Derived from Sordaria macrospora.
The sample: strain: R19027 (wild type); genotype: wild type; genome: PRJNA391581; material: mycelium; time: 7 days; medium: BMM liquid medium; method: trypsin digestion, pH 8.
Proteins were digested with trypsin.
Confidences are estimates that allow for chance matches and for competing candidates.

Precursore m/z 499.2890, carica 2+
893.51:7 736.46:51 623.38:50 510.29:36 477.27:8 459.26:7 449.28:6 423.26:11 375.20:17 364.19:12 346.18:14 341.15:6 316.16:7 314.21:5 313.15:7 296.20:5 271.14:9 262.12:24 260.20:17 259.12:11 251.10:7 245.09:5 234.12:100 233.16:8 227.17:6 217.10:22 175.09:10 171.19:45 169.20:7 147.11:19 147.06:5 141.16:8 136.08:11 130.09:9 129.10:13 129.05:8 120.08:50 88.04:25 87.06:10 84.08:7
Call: NFLLSYLK
P(correct): 99%
Alternative assignments: -
Modified residues: none; Calculated mass: 996.5644 Da; Mass error: -1.0 ppm; Intensity explained: 71%; Backbone bonds with an ion: 6 of 7; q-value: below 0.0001; From protein: Nudix hydrolase domain-containing protein (SMACR_02163, A0A8S8ZYF5); Residues: 910-917; Taxon: Sordaria macrospora; Neutral mass: 996.563 Da; Residues the ladder does not order: N1-F2
Assignments:
893.51:7[?] 736.46:51[y6] 623.38:50[y5] 510.29:36[y4] 477.27:8[internal LLSY] 459.26:7[?] 449.28:6[?] 423.26:11[y3] 375.20:17[b3] 364.19:12[internal LSY] 346.18:14[internal LSY-H2O] 341.15:6[?] 316.16:7[?] 314.21:5[internal LLS] 313.15:7[?] 296.20:5[internal LLS-H2O] 271.14:9[?] 262.12:24[b2] 260.20:17[y2] 259.12:11[?] 251.10:7[internal SY] 245.09:5[b2-NH3] 234.12:100[a2] 233.16:8[?] 227.17:6[internal LL] 217.10:22[?] 175.09:10[?] 171.19:45[?] 169.20:7[?] 147.11:19[y1] 147.06:5[?] 141.16:8[?] 136.08:11[immonium Y] 130.09:9[y1-NH3] 129.10:13[y1-H2O] 129.05:8[?] 120.08:50[immonium F] 88.04:25[?] 87.06:10[a1] 84.08:7[immonium K-NH3]